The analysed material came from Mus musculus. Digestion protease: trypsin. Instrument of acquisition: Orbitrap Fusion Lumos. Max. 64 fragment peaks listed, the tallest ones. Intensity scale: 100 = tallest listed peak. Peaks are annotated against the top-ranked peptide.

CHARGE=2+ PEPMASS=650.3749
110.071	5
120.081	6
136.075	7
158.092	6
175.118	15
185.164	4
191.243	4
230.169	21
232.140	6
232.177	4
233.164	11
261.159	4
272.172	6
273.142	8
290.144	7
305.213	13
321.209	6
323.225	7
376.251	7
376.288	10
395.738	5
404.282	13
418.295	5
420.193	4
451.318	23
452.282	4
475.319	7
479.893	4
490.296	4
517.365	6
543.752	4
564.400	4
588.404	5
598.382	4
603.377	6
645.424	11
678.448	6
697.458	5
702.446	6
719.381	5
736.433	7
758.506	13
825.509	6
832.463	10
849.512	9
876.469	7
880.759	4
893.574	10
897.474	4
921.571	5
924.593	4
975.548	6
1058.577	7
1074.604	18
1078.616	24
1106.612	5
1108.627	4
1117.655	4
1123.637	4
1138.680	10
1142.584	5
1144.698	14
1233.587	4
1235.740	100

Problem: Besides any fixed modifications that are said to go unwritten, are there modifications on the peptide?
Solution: Yes. On the peptide: a TMTpro tag on the N-terminus and oxidation on M7.

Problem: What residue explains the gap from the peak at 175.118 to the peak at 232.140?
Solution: Subtraction gives 57.022, which matches the residue mass of glycine (G) (57.021).

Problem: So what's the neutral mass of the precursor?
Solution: 1298.735 Da, i.e. (m/z − 1.00728) × 2.

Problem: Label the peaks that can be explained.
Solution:
ion	m/z
y1 +R	175.12
y2 +G	232.14
b1 +[+304.2071]-V	404.28
b2 +L	517.37
b3 +A	588.40
b4 +G	645.42
b5 +L	758.51
b6 +Y	921.57
y1-17	158.09
y7-64	719.38
y8-64	832.46
a1	376.29
a6	893.57
immonium Y	136.08
tag ion	305.21

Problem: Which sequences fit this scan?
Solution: [+304.2071]-VLAGLYM[+15.9949]GR
Conf.: very strong, 99%
Runners-up: none found

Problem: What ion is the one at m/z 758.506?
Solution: The peak at m/z 758.506 belongs to b5, i.e. the first 5 residues (VLAGL), charge 1+.

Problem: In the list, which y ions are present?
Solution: y1 and y2.

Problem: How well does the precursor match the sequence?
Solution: From the calculated m/z, 650.3743, an error of +0.9 ppm follows.